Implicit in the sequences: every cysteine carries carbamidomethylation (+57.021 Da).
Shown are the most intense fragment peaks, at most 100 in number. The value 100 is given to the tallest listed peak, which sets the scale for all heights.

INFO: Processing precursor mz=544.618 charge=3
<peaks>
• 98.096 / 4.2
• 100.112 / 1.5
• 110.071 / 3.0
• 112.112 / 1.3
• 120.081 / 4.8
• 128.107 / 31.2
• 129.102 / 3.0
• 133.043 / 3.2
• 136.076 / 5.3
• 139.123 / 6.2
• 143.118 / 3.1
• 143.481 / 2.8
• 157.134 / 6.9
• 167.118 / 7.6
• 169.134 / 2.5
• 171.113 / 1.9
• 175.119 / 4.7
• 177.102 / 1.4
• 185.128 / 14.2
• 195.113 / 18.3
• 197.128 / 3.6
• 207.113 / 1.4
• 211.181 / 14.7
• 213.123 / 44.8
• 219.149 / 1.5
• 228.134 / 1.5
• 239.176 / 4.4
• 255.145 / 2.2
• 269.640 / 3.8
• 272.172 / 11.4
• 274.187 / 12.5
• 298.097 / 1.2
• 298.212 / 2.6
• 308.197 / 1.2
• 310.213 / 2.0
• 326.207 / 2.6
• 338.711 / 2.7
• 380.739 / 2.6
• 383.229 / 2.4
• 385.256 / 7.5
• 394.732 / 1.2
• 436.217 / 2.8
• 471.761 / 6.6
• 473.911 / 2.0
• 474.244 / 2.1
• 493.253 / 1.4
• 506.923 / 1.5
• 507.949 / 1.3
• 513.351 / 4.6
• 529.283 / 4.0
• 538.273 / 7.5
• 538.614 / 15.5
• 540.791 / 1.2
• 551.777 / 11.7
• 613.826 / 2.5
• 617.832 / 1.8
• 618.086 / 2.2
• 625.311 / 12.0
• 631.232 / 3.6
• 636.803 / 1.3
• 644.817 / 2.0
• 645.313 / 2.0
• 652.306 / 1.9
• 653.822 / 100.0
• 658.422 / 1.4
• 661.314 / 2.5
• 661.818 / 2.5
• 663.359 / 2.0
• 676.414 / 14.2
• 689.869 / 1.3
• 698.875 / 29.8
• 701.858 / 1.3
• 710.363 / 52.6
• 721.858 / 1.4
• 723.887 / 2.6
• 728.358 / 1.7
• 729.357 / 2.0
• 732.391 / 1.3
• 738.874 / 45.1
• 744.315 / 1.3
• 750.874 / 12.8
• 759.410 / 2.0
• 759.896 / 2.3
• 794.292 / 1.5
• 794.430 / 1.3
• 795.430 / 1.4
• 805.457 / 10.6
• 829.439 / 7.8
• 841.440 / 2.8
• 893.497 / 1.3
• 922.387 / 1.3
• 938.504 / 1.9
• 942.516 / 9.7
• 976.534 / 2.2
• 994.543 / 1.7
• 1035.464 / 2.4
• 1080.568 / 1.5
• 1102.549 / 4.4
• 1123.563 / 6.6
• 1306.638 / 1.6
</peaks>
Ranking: {"[Acetyl]-IGIGFCHEYKLPR": "more likely than not, 80%"}
Measured neutral mass: 1630.832 Da
Labelled peaks:
- imm. H, 110.071
- imm. F, 120.081
- a1, 128.107
- imm. C(cam), 133.043
- imm. Y, 136.076
- GI-CO internal, 143.118
- GI internal, 171.113
- y1, 175.119
- a2, 185.128
- b2-H2O, 195.113
- b2, 213.123
- GIG internal, 228.134
- y2-NH3, 255.145
- y2, 272.172
- CH internal, 298.097
- a3, 298.212
- b3-H2O, 308.197
- b3, 326.207
- y5^2+, 338.711
- b4, 383.229
- y3, 385.256
- y10^3+, 436.217
- y7^2+, 471.761
- y11^3+, 473.911
- y11^3+ isotope, 474.244
- y4, 513.351
- parent-H2O^3+, 538.614
- y8^2+, 551.777
- y9^2+, 625.311
- y10-H2O^2+, 644.817
- y10-NH3^2+, 645.313
- y10^2+, 653.822
- y5, 676.414
- y11^2+, 710.363
- y12^2+, 738.874
- y6, 805.457
- y7, 942.516
- y8, 1102.549
- y10, 1306.638

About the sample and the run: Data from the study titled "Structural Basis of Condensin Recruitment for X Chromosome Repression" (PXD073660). The sample derives from Caenorhabditis elegans. Conditions of this sample: treatment: BS3 cross-linking; dose: 0.5 mM BS3; extract: in-gel trypsin digest of cross-linked bands. The peptides come from proteins digested with trypsin. Spectrometer: Orbitrap Ascend.